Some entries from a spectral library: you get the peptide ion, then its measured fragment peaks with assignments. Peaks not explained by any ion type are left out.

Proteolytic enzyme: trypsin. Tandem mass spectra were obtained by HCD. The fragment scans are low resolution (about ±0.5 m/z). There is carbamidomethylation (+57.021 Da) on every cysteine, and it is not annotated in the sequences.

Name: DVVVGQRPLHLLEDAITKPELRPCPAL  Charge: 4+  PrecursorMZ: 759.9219
187.06 35 a2
215.10 32 b2
300.12 6 y3
314.17 13 b3
551.68 11 b10 2+
580.32 14 b6-H2O
786.90 13 b14 2+
790.91 6 y14 2+
822.10 10 b15 2+
826.44 15 y7
827.30 8 y7 isotope
955.50 6 y8
964.51 8 b9
1052.55 100 y9
1180.65 10 y10
1281.72 24 y11
1282.68 12 y11 isotope
Certainty: very high, 99%

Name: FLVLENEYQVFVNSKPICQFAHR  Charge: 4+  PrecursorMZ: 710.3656
175.10 9 y1
233.12 27 a2
243.06 7 b2-H2O
261.15 29 b2
312.02 10 y2
360.11 5 b3
383.18 6 y3
514.74 10 y8 2+
530.37 6 y4
658.36 6 y5
679.35 11 y11 2+
728.84 12 y12 2+
802.38 7 y13 2+
818.41 6 y6
845.46 6 b7
851.91 5 y14 2+
997.40 6 y16 2+
1011.51 9 y8-NH3 or b17 2+
1028.54 100 y8
1029.47 41 y8 isotope
1156.62 8 y9
1243.51 7 y10
1357.66 16 y11
1358.68 10 y11 isotope
1702.88 5 y14
Certainty: very high, 99%

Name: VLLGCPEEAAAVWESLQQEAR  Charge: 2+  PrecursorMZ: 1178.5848
175.18 11 y1
185.05 22 a2
213.18 22 b2
246.20 10 y2
515.24 12 a5
631.28 15 y5
831.41 32 y7
832.47 15 y7 isotope
960.52 43 y8
961.41 10 y8 isotope
1111.48 10 b11
1146.48 100 y9
1147.55 37 y9 isotope
1245.60 56 y10
1246.70 26 y10 isotope
1316.62 56 y11
1317.69 45 y11 isotope
1387.72 58 y12
1388.65 23 y12 isotope
1458.72 34 y13
1459.84 19 y13 isotope
1813.84 76 y16
1814.86 34 y16 isotope
Certainty: very high, 99%